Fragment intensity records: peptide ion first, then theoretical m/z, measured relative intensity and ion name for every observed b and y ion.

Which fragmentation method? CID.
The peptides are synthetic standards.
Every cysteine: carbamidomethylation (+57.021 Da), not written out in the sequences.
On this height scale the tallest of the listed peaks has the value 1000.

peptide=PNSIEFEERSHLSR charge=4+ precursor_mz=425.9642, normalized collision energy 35
mz 175.119 abund 30 y1; mz 188.121 abund 30 y3^2+; mz 212.103 abund 140 b2; mz 252.481 abund 60 y6^3+; mz 256.651 abund 20 y4^2+
mz 262.151 abund 160 y2; mz 295.495 abund 440 y7^3+; mz 299.135 abund 80 b3; mz 300.167 abund 30 y5^2+; mz 338.509 abund 80 y8^3+
mz 375.235 abund 270 y3; mz 378.217 abund 70 y6^2+; mz 387.532 abund 1000 y9^3+; mz 412.219 abund 180 b4; mz 430.546 abund 20 y10^3+
mz 442.738 abund 690 y7^2+; mz 468.241 abund 100 y11^3+; mz 480.569 abund 20 b12^3+; mz 497.251 abund 620 y12^3+; mz 507.260 abund 800 y8^2+
mz 509.579 abund 20 b13^3+; mz 512.294 abund 40 y4; mz 535.266 abund 430 y13^3+; mz 541.262 abund 260 b5; mz 551.762 abund 20 b9^2+
mz 580.794 abund 620 y9^2+; mz 595.278 abund 20 b10^2+; mz 599.326 abund 30 y5; mz 645.315 abund 710 y10^2+; mz 663.807 abund 140 b11^2+
mz 688.330 abund 40 b6; mz 701.857 abund 190 y11^2+; mz 745.373 abund 50 y12^2+; mz 817.373 abund 20 b7

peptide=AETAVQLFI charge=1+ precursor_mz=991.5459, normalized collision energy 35
mz 373.172 abund 20 b4; mz 472.240 abund 10 b5; mz 520.313 abund 40 y4; mz 600.299 abund 290 b6; mz 619.381 abund 20 y5
mz 713.383 abund 280 b7; mz 860.451 abund 1000 b8

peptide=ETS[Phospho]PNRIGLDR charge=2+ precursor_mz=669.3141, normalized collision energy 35
mz 290.146 abund 20 y2; mz 365.222 abund 10 y6^2+; mz 398.096 abund 20 b3; mz 403.230 abund 30 y3; mz 422.243 abund 10 y7^2+
mz 439.692 abund 10 b7^2+; mz 460.251 abund 160 y4; mz 468.203 abund 30 b8^2+; mz 470.770 abund 1000 y8^2+; mz 495.149 abund 20 b4
mz 554.269 abund 200 y9^2+; mz 573.336 abund 110 y5; mz 604.793 abund 170 y10^2+; mz 609.192 abund 10 b5; mz 765.293 abund 20 b6
mz 878.377 abund 20 b7; mz 1048.482 abund 20 b9; mz 1163.509 abund 30 b10

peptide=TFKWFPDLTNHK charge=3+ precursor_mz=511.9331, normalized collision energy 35
mz 249.123 abund 120 b2; mz 250.135 abund 60 y4^2+; mz 284.172 abund 20 y2; mz 306.677 abund 310 y5^2+; mz 355.687 abund 30 b5^2+
mz 364.190 abund 20 y6^2+; mz 377.218 abund 40 b3; mz 398.215 abund 140 y3; mz 404.213 abund 260 b6^2+; mz 412.717 abund 770 y7^2+
mz 461.727 abund 100 b7^2+; mz 486.251 abund 100 y8^2+; mz 499.262 abund 450 y4; mz 563.298 abund 90 b4; mz 568.792 abund 20 b9^2+
mz 579.291 abund 250 y9^2+; mz 612.346 abund 280 y5; mz 625.814 abund 40 b10^2+; mz 643.338 abund 1000 y10^2+; mz 694.343 abund 100 b11^2+
mz 710.366 abund 500 b5; mz 716.872 abund 130 y11^2+; mz 727.373 abund 250 y6; mz 807.419 abund 40 b6; mz 824.426 abund 290 y7
mz 922.446 abund 230 b7; mz 971.495 abund 20 y8; mz 1035.530 abund 20 b8; mz 1157.574 abund 20 y9

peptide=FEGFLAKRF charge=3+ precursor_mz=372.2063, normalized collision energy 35
mz 277.118 abund 110 b2; mz 317.705 abund 40 y5^2+; mz 419.750 abund 1000 y7^2+; mz 450.282 abund 20 y3; mz 475.266 abund 120 b8^2+
mz 484.272 abund 540 y8^2+; mz 521.319 abund 20 y4

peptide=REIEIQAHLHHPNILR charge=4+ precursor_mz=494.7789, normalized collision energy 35
mz 175.119 abund 40 y1; mz 258.169 abund 20 y4^2+; mz 288.203 abund 60 y2; mz 306.695 abund 760 y5^2+; mz 321.184 abund 20 b5^2+
mz 375.224 abund 90 y6^2+; mz 379.553 abund 110 y9^3+; mz 385.214 abund 30 b6^2+; mz 399.235 abund 30 b3; mz 401.287 abund 150 y3
mz 403.232 abund 60 y10^3+; mz 409.891 abund 10 b10^3+; mz 420.732 abund 20 b7^2+; mz 443.754 abund 90 y7^2+; mz 445.918 abund 130 y11^3+
mz 455.578 abund 170 b11^3+; mz 483.613 abund 280 y12^3+; mz 489.262 abund 170 b8^2+; mz 500.296 abund 20 y8^2+; mz 515.330 abund 210 y4
mz 526.627 abund 90 y13^3+; mz 528.278 abund 310 b4; mz 545.804 abund 50 b9^2+; mz 563.638 abund 50 b14^3+; mz 564.322 abund 30 y14^3+
mz 568.825 abund 210 y9^2+; mz 601.332 abund 60 b15^3+; mz 604.344 abund 360 y10^2+; mz 607.336 abund 20 y15^3+; mz 612.383 abund 360 y5
mz 614.333 abund 280 b10^2+; mz 641.362 abund 120 b5; mz 682.863 abund 1000 b11^2+; mz 724.915 abund 20 y12^2+; mz 749.442 abund 60 y6
mz 769.420 abund 50 b6; mz 840.457 abund 60 b7; mz 845.979 abund 20 y14^2+; mz 886.501 abund 30 y7; mz 977.516 abund 10 b8
mz 1090.600 abund 40 b9; mz 1227.659 abund 10 b10

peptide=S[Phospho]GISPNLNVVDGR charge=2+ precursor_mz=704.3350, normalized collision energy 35
mz 232.140 abund 90 y2; mz 330.177 abund 10 y6^2+; mz 338.111 abund 490 b3; mz 347.167 abund 80 y3; mz 425.143 abund 150 b4
mz 446.236 abund 140 y4; mz 492.267 abund 70 y9^2+; mz 522.196 abund 10 b5; mz 535.783 abund 600 y10^2+; mz 545.304 abund 80 y5
mz 592.325 abund 30 y11^2+; mz 620.836 abund 20 y12^2+; mz 636.239 abund 30 b6; mz 659.347 abund 200 y6; mz 749.323 abund 40 b7
mz 772.431 abund 40 y7; mz 863.366 abund 20 b8; mz 886.474 abund 20 y8; mz 962.434 abund 60 b9; mz 983.527 abund 570 y9
mz 1061.503 abund 60 b10; mz 1070.559 abund 1000 y10; mz 1176.530 abund 50 b11; mz 1233.551 abund 10 b12

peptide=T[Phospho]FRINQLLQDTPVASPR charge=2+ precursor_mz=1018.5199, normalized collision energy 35
mz 359.204 abund 20 y3; mz 430.241 abund 10 y4; mz 485.191 abund 20 b3; mz 598.275 abund 20 b4; mz 626.362 abund 40 y6
mz 662.865 abund 10 y12^2+; mz 727.410 abund 610 y7; mz 776.428 abund 20 y14^2+; mz 840.376 abund 20 b6; mz 842.437 abund 20 y8
mz 854.479 abund 180 y15^2+; mz 882.938 abund 20 b15^2+; mz 928.013 abund 1000 y16^2+; mz 1083.579 abund 20 y10; mz 1194.603 abund 20 b9
mz 1196.663 abund 20 y11; mz 1309.630 abund 120 b10; mz 1324.722 abund 10 y12; mz 1410.678 abund 10 b11; mz 1438.765 abund 30 y13
mz 1551.849 abund 50 y14; mz 1677.836 abund 10 b14

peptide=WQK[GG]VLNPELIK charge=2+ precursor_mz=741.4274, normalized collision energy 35
mz 260.197 abund 60 y2; mz 300.192 abund 20 y5^2+; mz 315.145 abund 130 b2; mz 357.213 abund 20 y6^2+; mz 373.281 abund 90 y3
mz 385.221 abund 10 b5^2+; mz 442.243 abund 20 b6^2+; mz 463.289 abund 10 y8^2+; mz 490.769 abund 20 b7^2+; mz 502.324 abund 40 y4
mz 555.291 abund 70 b8^2+; mz 557.283 abund 370 b3; mz 584.358 abund 470 y9^2+; mz 599.376 abund 670 y5; mz 611.833 abund 140 b9^2+
mz 648.388 abund 120 y10^2+; mz 656.351 abund 350 b4; mz 668.375 abund 140 b10^2+; mz 713.419 abund 1000 y6; mz 769.436 abund 220 b5
mz 826.503 abund 650 y7; mz 883.478 abund 250 b6; mz 925.572 abund 790 y8; mz 980.531 abund 50 b7; mz 1109.574 abund 50 b8
mz 1167.710 abund 700 y9; mz 1222.658 abund 100 b9; mz 1295.768 abund 20 y10; mz 1335.742 abund 140 b10